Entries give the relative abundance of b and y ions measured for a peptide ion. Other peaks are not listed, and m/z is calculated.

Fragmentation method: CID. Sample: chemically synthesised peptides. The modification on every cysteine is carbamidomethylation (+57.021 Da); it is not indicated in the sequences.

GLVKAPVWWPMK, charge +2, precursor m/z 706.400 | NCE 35
    270.181 : 0.05 = b3
    278.153 : 0.02 = y2
    375.206 : 0.25 = y3
    398.276 : 0.06 = b4
    469.313 : 0.25 = b5
    472.247 : 0.01 = y7^2
    507.765 : 0.01 = y8^2
    561.285 : 0.11 = y4
    567.827 : 0.02 = b10^2
    571.813 : 0.25 = y9^2
    621.347 : 0.10 = y10^2
    633.347 : 0.02 = b11^2
    665.434 : 0.04 = b7
    677.889 : 0.06 = y11^2
    747.365 : 0.07 = y5
    846.433 : 0.01 = y6
    851.514 : 0.10 = b8
    943.486 : 1.00 = y7
    1014.523 : 0.63 = y8
    1037.593 : 0.30 = b9
    1142.618 : 0.14 = y9
    1241.686 : 0.02 = y10
    1265.686 : 0.05 = b11

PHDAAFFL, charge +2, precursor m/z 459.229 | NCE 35
    132.102 : 0.04 = y1
    235.119 : 0.03 = b2
    279.170 : 0.62 = y2
    320.148 : 0.02 = b6^2
    350.146 : 0.02 = b3
    393.682 : 0.71 = b7^2
    421.183 : 0.03 = b4
    426.239 : 0.12 = y3
    492.220 : 0.19 = b5
    497.276 : 0.02 = y4
    568.313 : 0.01 = y5
    639.289 : 1.00 = b6
    683.340 : 0.01 = y6
    786.357 : 0.78 = b7

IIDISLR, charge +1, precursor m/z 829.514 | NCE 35
    288.203 : 0.01 = y2
    342.202 : 0.09 = b3
    375.235 : 0.03 = y3
    455.286 : 0.01 = b4
    488.319 : 1.00 = y4
    542.318 : 0.04 = b5
    603.346 : 0.04 = y5

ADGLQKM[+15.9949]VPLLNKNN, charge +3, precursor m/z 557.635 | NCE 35
    187.071 : 0.01 = b2
    244.093 : 0.02 = b3
    247.104 : 0.02 = y2
    301.666 : 0.03 = y5^2
    357.177 : 0.04 = b4
    358.208 : 0.02 = y6^2
    375.199 : 0.10 = y3
    380.687 : 0.18 = b7^2
    406.735 : 1.00 = y7^2
    430.221 : 0.56 = b8^2
    456.269 : 0.13 = y8^2
    478.747 : 0.31 = b9^2
    485.235 : 0.09 = b5
    489.242 : 0.39 = y4
    529.787 : 0.30 = y9^2
    535.289 : 0.69 = b10^2
    591.831 : 0.47 = b11^2
    593.834 : 0.04 = y10^2
    602.326 : 0.43 = y5
    613.330 : 0.05 = b6
    648.853 : 0.10 = b12^2
    657.864 : 0.15 = y11^2
    712.900 : 0.12 = b13^2
    714.406 : 0.02 = y12^2
    715.410 : 0.18 = y6
    742.916 : 0.12 = y13^2
    760.366 : 0.18 = b7
    769.922 : 0.31 = b14^2
    800.430 : 0.02 = y14^2
    812.462 : 0.92 = y7
    859.434 : 0.59 = b8
    911.531 : 0.01 = y8

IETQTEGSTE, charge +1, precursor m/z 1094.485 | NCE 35
    393.162 : 0.04 = y4
    472.240 : 0.06 = b4
    522.204 : 0.15 = y5
    573.288 : 0.30 = b5
    623.252 : 0.53 = y6
    702.330 : 0.60 = b6
    751.310 : 0.25 = y7
    759.352 : 0.60 = b7
    846.384 : 0.74 = b8
    852.358 : 0.89 = y8
    947.432 : 1.00 = b9

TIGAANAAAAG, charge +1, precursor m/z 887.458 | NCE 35
    474.231 : 0.04 = y6
    528.278 : 0.04 = b6
    545.268 : 0.04 = y7
    599.315 : 0.11 = b7
    670.352 : 0.24 = b8
    673.326 : 0.19 = y9
    741.389 : 0.61 = b9
    812.426 : 1.00 = b10

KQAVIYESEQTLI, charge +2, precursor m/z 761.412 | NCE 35
    245.186 : 0.04 = y2
    257.161 : 0.01 = b2
    328.198 : 0.03 = b3
    346.234 : 0.02 = y3
    427.266 : 0.22 = b4
    474.292 : 0.04 = y4
    524.769 : 0.02 = b9^2
    540.350 : 0.54 = b5
    588.798 : 0.01 = b10^2
    639.322 : 0.42 = b11^2
    690.367 : 0.07 = y6
    695.864 : 1.00 = b12^2
    703.414 : 0.29 = b6
    819.409 : 0.10 = y7
    832.456 : 0.32 = b7
    919.488 : 0.07 = b8
    982.473 : 0.36 = y8
    1048.531 : 0.10 = b9
    1095.557 : 0.13 = y9
    1176.589 : 0.15 = b10
    1194.625 : 0.01 = y10
    1265.662 : 0.01 = y11
    1277.637 : 0.18 = b11
    1390.721 : 0.01 = b12

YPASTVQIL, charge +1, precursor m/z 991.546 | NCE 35
    332.160 : 0.03 = b3
    373.245 : 0.02 = y3
    419.193 : 0.03 = b4
    472.313 : 0.02 = y4
    520.240 : 0.05 = b5
    573.361 : 0.03 = y5
    619.309 : 0.25 = b6
    660.393 : 0.04 = y6
    731.430 : 0.02 = y7
    747.367 : 0.38 = b7
    828.483 : 0.03 = y8
    860.451 : 1.00 = b8

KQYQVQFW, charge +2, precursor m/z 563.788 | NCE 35
    205.097 : 0.35 = y1
    257.161 : 0.04 = b2
    324.179 : 0.02 = b5^2
    352.166 : 0.94 = y2
    388.208 : 0.03 = b6^2
    420.224 : 0.12 = b3
    461.743 : 0.30 = b7^2
    480.224 : 0.35 = y3
    548.283 : 0.26 = b4
    579.293 : 0.16 = y4
    647.351 : 0.58 = b5
    707.351 : 0.12 = y5
    775.410 : 1.00 = b6
    870.414 : 0.10 = y6
    922.478 : 0.87 = b7
    998.473 : 0.03 = y7